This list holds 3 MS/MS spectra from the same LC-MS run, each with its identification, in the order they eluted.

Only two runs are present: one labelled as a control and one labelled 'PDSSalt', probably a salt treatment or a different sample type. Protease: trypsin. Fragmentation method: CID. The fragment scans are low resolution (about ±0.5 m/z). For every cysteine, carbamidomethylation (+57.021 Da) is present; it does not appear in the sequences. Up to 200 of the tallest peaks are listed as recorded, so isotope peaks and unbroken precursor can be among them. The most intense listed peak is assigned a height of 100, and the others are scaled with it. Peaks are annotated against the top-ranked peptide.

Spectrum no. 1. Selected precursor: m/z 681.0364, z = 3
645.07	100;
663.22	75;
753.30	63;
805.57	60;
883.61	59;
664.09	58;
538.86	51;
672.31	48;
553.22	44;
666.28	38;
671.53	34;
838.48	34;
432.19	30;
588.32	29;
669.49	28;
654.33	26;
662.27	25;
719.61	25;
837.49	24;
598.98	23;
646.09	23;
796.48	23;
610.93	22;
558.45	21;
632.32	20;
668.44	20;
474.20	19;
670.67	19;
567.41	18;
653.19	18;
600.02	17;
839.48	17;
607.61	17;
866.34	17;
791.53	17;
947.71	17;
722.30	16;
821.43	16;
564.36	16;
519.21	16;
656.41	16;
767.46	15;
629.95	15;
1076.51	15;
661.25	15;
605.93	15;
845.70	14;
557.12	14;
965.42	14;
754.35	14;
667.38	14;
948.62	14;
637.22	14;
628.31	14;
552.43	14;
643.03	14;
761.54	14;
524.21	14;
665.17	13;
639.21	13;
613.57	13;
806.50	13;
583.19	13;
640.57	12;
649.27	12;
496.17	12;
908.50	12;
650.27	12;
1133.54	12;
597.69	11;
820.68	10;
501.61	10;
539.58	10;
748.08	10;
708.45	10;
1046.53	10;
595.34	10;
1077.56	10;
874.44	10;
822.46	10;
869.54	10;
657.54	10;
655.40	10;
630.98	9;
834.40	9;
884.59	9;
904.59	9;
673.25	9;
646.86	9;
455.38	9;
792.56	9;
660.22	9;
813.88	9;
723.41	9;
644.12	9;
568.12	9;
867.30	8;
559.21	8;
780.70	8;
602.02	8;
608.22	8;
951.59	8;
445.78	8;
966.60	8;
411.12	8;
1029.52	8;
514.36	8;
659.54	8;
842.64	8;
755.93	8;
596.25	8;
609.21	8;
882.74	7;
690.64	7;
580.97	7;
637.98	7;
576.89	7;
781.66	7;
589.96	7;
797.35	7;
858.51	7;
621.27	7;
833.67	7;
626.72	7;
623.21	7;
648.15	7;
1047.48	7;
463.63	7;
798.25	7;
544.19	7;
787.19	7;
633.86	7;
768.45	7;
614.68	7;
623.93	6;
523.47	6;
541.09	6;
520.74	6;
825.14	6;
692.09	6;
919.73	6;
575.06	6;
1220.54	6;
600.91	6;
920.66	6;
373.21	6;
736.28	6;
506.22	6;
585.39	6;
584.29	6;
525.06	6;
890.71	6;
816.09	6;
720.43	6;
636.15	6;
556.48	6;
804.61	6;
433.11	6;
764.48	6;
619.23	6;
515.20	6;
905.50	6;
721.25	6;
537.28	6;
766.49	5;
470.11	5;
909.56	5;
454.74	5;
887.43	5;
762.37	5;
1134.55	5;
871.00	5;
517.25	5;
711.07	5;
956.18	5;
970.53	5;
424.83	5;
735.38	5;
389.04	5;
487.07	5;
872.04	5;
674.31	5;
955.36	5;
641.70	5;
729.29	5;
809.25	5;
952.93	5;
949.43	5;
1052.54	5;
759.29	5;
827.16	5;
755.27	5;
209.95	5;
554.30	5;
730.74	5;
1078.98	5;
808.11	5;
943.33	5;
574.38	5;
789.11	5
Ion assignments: 432.19 y4; 433.11 y4 iso1; 519.21 y5; 538.86 y10²⁺; 567.41 y11²⁺; 588.32 b12²⁺; 610.93 y12²⁺; 623.21 b6; 645.07 b13²⁺; 660.22 y13²⁺; 666.28 y6; 667.38 y6 iso1; 722.30 b7; 723.41 b7 iso1; 753.30 y7; 754.35 y7 iso1; 767.46 y15²⁺; 805.57 b16²⁺; 821.43 b8; 822.46 b8 iso1; 866.34 y8; 867.30 y8 iso1; 883.61 b18²⁺; 908.50 b9; 909.56 b9 iso1; 965.42 b10; 966.60 b10 iso1; 1076.51 y10; 1077.56 y10 iso1; 1133.54 y11; 1134.55 y11 iso1; 1220.54 y12
Sequences that fit:
1. HLVASDVVSGPLISFSGVEK [99%]

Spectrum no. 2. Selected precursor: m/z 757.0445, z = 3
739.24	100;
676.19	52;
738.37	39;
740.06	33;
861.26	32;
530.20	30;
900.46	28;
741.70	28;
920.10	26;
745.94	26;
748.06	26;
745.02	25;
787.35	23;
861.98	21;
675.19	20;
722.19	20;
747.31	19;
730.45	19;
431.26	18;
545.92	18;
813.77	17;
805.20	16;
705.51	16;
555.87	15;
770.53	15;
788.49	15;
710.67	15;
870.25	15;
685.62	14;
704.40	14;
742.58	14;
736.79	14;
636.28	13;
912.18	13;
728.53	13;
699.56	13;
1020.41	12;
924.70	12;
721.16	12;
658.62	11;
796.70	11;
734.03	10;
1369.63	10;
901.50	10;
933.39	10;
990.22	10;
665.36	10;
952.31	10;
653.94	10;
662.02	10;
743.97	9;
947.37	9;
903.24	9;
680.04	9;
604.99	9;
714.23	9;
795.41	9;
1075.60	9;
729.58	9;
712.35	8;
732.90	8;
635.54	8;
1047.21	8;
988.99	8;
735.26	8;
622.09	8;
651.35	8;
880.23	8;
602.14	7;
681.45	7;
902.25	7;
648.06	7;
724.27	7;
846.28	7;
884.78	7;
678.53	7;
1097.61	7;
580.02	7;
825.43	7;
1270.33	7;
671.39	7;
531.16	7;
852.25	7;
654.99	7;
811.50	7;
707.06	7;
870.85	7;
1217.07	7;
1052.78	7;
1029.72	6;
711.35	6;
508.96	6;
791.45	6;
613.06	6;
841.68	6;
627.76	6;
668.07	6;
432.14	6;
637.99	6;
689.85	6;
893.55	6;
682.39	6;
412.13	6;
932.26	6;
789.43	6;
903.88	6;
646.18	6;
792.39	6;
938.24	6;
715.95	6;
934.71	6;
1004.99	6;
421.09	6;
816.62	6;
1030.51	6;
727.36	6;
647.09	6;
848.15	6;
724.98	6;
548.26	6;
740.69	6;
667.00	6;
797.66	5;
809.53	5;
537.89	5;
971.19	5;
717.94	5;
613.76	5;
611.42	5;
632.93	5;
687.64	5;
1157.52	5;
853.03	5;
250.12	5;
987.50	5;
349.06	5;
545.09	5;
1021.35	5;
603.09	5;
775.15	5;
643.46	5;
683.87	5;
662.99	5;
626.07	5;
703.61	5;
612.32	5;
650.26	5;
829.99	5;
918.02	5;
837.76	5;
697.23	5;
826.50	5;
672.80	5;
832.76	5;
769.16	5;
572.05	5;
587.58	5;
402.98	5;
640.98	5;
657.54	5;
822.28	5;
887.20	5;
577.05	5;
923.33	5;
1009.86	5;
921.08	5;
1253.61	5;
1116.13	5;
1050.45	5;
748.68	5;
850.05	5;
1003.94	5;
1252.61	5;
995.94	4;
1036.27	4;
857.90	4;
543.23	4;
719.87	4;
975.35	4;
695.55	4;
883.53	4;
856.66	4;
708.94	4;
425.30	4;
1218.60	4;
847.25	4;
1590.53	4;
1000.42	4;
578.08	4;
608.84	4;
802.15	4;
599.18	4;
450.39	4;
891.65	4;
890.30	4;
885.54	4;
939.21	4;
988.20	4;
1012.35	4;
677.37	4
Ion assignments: 349.06 b3; 431.26 y3; 432.14 y3 iso1; 530.20 y4; 531.16 y4 iso1; 676.19 b6 or b12-H2O²⁺; 712.35 y6-H2O; 730.45 y6; 732.90 b13-H2O²⁺; 741.70 b13²⁺; 745.02 y13-H2O²⁺; 770.53 b14²⁺; 787.35 y7; 788.49 y7 iso1; 813.77 b15²⁺; 861.26 b16-H2O²⁺; 870.25 b16²⁺; 900.46 y8; 901.50 y8 iso1; 920.10 b17²⁺; 1369.63 b12
Sequences that fit:
1. NYANNVSEYNTVIGSLVQQR [90%]

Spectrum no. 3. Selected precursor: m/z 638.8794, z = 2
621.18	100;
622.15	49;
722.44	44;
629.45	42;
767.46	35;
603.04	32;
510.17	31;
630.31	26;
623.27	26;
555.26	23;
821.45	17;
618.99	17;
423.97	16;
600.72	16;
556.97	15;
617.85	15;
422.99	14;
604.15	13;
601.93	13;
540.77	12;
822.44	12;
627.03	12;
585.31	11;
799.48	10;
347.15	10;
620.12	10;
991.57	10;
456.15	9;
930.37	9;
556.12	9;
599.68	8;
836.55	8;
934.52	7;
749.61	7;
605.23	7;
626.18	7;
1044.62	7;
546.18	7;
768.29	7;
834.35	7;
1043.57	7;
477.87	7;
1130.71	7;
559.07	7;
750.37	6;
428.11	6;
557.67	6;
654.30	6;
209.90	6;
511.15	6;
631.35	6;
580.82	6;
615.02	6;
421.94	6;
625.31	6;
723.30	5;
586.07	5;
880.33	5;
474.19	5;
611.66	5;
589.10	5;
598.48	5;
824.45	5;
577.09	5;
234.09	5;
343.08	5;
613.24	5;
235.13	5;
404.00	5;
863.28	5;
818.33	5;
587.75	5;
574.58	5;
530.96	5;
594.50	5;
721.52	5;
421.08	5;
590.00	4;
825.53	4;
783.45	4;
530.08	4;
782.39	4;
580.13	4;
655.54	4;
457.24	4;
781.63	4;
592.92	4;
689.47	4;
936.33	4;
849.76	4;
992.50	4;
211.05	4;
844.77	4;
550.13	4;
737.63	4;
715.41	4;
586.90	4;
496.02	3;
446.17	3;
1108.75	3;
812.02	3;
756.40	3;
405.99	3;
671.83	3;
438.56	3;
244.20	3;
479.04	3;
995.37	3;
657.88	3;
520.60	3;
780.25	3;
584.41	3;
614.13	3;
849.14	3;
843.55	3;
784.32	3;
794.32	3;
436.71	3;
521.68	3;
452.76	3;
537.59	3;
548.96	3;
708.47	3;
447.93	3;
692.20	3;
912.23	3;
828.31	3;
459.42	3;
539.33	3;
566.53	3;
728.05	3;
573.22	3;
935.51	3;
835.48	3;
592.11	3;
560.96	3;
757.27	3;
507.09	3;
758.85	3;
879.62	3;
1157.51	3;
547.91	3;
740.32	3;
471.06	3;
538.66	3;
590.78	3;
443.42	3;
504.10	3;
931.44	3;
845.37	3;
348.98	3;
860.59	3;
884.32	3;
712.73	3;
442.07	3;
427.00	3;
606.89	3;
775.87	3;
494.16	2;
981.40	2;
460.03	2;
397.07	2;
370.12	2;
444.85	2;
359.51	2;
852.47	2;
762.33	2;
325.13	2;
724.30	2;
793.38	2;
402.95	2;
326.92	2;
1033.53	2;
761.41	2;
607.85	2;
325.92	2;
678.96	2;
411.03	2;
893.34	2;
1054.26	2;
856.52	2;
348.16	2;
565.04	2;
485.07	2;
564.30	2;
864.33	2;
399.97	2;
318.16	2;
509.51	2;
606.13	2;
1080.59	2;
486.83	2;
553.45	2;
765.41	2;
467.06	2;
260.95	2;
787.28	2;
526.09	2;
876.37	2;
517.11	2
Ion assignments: 234.09 y2; 325.13 b4-H2O; 343.08 b4; 347.15 y3; 456.15 b5; 510.17 y4; 511.15 y4 iso1; 555.26 b6; 556.12 b6 iso1; 629.45 p-H2O²⁺; 654.30 b7; 722.44 y6; 723.30 y6 iso1; 767.46 b8; 768.29 b8 iso1; 821.45 y7; 930.37 b9; 931.44 b9 iso1; 934.52 y8; 935.51 y8 iso1; 991.57 y9; 992.50 y9 iso1; 1043.57 b10
Sequences that fit:
1. GDLGLVVLYLSK [99%]